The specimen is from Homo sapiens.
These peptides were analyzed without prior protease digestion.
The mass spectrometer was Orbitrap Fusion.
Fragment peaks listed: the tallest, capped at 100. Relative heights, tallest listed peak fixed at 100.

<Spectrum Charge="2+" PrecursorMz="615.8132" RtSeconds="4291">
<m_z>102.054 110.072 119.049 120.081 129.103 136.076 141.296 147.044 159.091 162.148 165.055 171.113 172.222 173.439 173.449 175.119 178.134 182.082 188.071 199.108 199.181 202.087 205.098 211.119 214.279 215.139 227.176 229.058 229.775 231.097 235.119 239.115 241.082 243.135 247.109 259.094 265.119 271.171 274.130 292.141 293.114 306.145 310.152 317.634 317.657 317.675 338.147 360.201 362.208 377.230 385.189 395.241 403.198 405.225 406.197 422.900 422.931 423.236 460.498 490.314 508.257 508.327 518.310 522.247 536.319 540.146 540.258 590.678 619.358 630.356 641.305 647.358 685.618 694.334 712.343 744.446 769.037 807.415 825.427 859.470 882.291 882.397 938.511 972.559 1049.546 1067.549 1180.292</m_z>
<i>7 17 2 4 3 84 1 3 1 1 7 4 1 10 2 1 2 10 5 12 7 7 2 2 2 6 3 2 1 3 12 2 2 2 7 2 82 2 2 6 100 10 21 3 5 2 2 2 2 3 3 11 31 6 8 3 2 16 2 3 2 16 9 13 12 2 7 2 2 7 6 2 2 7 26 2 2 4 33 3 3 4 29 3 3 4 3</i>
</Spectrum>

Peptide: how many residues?
It has 10 residues.

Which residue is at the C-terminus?
W, tryptophan.

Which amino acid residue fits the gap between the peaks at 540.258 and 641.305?
The gap equals 101.047 and corresponds to threonine (T), which has a residue mass of 101.048.

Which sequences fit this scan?
YEILATHPTW, 0.99

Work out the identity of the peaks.
immonium E at 102.054, immonium H at 110.072, immonium Y at 136.076, immonium W at 159.091, int(PT-CO) at 171.113, int(PT) at 199.108, int(IL-CO) at 199.181, y(1) at 205.098, int(TH-CO) at 211.119, int(EI-CO) at 215.139, int(IL) at 227.176, int(HP) at 235.119, int(TH) at 239.115, int(EI) at 243.135, a(2) at 265.119, int(ATH-H2O) at 292.141, b(2) at 293.114, y(2) at 306.145, int(ATH) at 310.152, y(3)-H2O at 385.189, y(3) at 403.198, b(3) at 406.197, int(LATH) at 423.236, y(4)-H2O at 522.247, y(4) at 540.258, y(5) at 641.305, y(6)-H2O at 694.334, y(6) at 712.343, y(7)-H2O at 807.415, y(7) at 825.427, y(8) at 938.511, y(9)-H2O at 1049.546, y(9) at 1067.549

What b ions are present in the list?
b2 and b3.

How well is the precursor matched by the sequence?
Calculation gives m/z 615.8113, hence an error of +3.1 ppm.